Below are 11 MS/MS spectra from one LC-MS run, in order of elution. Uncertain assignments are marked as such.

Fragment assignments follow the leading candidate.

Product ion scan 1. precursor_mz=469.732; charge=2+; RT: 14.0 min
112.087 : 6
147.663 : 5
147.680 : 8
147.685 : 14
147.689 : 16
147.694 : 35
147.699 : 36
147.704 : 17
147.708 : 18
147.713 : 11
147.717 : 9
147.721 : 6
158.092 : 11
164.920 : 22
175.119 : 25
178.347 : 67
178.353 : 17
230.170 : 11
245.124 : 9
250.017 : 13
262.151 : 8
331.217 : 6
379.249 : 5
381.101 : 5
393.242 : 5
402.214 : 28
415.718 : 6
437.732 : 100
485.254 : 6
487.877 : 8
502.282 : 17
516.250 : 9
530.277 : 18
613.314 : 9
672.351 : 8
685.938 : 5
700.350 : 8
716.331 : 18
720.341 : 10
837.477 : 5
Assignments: no assignments
Call: unknown

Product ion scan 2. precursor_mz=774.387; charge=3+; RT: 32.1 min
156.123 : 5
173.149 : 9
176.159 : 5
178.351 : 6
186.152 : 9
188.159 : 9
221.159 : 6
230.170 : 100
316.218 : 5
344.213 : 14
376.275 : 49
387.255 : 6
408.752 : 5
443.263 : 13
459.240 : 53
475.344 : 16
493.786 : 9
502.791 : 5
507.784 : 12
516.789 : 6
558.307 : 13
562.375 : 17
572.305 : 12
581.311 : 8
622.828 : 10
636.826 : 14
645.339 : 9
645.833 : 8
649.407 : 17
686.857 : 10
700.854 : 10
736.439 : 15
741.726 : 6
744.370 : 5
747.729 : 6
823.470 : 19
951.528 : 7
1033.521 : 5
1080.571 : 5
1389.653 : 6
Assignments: no assignments
Call: no reliable match

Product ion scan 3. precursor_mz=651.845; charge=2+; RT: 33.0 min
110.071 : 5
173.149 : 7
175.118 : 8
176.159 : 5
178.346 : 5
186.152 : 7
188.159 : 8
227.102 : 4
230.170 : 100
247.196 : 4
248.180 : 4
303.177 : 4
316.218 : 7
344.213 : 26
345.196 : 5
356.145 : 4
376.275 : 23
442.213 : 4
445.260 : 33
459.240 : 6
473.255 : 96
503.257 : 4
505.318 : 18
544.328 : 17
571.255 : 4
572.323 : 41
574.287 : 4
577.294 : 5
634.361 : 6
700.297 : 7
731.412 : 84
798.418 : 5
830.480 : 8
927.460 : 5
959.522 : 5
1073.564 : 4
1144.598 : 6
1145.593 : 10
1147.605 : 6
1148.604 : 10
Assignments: no assignments
Call: no reliable match
Seems to contain ions of: [TMT6plex]-NEVPEEK[TMT6plex] (2+, m/z 651.87): y1 376.28, b2 473.26, y2 505.32, b3 572.32, y3 634.36, y4 731.41, b5 798.42, y5 830.48, b6 927.46, y6 959.52

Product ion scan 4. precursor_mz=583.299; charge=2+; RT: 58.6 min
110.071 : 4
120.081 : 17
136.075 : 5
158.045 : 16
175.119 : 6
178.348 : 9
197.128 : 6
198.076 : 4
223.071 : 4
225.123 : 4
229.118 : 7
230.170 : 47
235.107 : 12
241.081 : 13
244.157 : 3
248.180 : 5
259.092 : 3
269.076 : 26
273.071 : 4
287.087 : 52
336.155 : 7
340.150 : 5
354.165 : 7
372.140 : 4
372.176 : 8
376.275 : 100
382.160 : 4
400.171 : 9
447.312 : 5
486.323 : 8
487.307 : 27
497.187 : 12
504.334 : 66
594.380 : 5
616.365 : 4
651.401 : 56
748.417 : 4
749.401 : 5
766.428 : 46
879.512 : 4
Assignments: no assignments
Call: no reliable match

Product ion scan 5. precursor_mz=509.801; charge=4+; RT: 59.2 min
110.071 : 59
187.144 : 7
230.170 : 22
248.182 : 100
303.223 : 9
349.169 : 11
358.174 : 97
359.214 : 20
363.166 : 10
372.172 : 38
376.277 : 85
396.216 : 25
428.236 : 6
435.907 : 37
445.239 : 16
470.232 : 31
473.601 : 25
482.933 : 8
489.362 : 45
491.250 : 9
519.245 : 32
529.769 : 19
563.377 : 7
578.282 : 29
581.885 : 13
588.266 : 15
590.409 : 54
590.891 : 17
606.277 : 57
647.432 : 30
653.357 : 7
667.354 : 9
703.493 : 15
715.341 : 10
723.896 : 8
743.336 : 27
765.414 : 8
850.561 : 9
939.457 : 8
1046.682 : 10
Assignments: no assignments
Call: none found

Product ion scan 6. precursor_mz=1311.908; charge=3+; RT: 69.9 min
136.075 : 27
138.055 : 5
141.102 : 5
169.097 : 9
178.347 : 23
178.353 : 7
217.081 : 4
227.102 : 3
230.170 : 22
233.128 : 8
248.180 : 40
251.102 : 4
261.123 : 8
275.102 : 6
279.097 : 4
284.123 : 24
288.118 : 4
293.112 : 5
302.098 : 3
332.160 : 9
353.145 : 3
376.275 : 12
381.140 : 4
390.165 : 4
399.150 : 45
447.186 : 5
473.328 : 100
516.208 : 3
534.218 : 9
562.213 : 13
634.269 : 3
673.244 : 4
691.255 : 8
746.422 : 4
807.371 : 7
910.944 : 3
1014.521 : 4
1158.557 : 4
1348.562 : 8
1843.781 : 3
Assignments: no assignments
Call: none found

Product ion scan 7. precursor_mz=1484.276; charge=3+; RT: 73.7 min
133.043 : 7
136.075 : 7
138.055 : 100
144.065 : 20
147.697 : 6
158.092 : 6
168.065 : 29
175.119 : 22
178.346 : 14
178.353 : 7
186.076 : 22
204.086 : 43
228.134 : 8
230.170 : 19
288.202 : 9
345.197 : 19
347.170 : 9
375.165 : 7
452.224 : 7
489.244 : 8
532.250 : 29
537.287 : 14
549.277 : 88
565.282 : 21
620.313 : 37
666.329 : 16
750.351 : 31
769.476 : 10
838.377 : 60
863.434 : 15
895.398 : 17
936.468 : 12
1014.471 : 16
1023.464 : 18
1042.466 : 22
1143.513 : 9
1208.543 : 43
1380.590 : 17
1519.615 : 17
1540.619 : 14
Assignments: no assignments
Call: no confident match

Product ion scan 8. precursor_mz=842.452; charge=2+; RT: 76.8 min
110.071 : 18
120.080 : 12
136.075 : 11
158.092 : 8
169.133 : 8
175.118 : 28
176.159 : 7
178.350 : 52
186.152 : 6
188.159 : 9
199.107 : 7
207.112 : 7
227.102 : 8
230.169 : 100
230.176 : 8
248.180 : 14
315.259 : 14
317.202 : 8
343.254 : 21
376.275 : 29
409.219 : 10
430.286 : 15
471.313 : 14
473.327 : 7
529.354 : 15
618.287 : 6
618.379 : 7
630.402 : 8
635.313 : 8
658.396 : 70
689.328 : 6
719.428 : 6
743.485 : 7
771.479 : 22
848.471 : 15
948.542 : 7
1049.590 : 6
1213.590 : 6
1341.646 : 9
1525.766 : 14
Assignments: no assignments
Call: unassigned

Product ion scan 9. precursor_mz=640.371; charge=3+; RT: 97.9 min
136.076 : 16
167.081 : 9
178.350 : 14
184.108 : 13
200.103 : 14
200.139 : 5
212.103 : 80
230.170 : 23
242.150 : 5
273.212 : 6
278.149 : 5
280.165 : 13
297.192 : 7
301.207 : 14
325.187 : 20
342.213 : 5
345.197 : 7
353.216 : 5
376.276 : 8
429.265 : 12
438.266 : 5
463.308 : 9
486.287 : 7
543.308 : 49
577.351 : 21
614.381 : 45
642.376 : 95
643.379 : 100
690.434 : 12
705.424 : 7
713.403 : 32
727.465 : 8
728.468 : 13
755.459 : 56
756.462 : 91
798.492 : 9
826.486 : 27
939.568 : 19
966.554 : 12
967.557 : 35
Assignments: no assignments
Call: unknown
Seems to contain ions of: [TMT6plex]-DPLTGILYQINSK[TMT6plex] (3+, m/z 640.71): y1 376.28, y2 463.31, y3 577.35, y4 690.43, b5 713.40, b6 826.49, b7 939.57

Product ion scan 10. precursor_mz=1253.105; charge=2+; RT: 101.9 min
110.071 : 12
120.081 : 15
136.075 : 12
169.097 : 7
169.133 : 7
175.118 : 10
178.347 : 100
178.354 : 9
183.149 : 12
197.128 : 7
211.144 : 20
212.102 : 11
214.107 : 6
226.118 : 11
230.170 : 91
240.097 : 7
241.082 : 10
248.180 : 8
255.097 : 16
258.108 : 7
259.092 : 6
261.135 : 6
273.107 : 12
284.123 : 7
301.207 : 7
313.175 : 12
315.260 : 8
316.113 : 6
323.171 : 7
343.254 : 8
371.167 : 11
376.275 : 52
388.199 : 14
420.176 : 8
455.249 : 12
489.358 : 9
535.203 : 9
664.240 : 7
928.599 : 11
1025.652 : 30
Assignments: no assignments
Call: no confident match

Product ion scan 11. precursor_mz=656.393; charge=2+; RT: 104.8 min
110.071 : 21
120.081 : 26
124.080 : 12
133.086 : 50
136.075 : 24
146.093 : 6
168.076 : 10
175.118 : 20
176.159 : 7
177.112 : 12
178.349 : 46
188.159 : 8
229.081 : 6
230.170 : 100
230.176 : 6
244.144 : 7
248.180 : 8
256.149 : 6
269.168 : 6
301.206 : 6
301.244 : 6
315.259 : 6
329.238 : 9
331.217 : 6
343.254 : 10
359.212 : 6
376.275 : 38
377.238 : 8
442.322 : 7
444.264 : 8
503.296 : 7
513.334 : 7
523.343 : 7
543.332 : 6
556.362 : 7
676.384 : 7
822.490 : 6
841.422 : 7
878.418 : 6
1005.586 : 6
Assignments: no assignments
Call: no confident match

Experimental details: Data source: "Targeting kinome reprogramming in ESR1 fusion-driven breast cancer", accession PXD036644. Species listed for the study: Homo sapiens and Mus musculus. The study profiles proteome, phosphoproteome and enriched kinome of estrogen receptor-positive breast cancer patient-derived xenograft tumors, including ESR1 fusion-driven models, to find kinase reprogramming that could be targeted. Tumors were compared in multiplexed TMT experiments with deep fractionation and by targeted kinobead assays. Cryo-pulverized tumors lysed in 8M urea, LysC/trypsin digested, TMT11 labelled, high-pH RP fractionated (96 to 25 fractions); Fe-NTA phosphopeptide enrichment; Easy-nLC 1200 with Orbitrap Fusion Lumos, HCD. Enzyme: trypsin. The spectra were recorded with HCD fragmentation.